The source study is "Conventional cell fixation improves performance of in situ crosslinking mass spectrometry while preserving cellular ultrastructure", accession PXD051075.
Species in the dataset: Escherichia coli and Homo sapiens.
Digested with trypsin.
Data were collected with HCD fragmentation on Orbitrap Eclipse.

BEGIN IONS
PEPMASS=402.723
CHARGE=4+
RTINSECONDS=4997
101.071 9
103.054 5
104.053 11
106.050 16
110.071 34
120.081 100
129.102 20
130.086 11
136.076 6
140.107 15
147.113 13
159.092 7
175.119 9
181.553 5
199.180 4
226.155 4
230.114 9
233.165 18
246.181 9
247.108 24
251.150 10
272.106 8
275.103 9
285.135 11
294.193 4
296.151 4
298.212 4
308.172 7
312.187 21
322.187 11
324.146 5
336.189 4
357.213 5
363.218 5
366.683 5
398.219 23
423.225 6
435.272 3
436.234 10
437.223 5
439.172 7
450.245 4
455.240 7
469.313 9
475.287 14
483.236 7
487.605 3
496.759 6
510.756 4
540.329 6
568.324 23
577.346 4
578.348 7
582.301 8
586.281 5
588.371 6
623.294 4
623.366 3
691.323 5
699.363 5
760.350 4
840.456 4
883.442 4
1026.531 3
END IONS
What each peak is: y1 (147.113); y2 (246.181); y4 (475.287); y5 (588.371); y6^2+ (363.218); y7 (840.456); y8 (1026.531); y9^2+ (582.301); y11^3+ (487.605); b6 (883.442); b7^2+ (510.756); y1-18 (129.102); y1-17 (130.086); y3-17 (357.213); a2 (233.165); p-18^4+ (398.219); TQ internal (230.114); HL internal (251.150); K(prop)H-28 internal (294.193); HW-28 internal (296.151); LK(prop) internal (298.212); K(prop)H internal (322.187); HW internal (324.146); LK(prop)H internal (435.272); HWD internal (439.172); K(prop)HWD internal (623.294); imm Q (101.071); imm H (110.071); imm F (120.081); imm W (159.092)
Possible identities: {"FLK(prop)HWDHLTQVK": "fairly confident"}
Modified residues: propionylation on K3 | Molecular formula: C77H114N20O18 | Theoretical neutral mass: 1606.8620 Da | Matched intensity: 57% | Cleavages seen: 9 of 11 | Taxon: Homo sapiens | Residues the ladder does not order: L2-K3, T9-Q10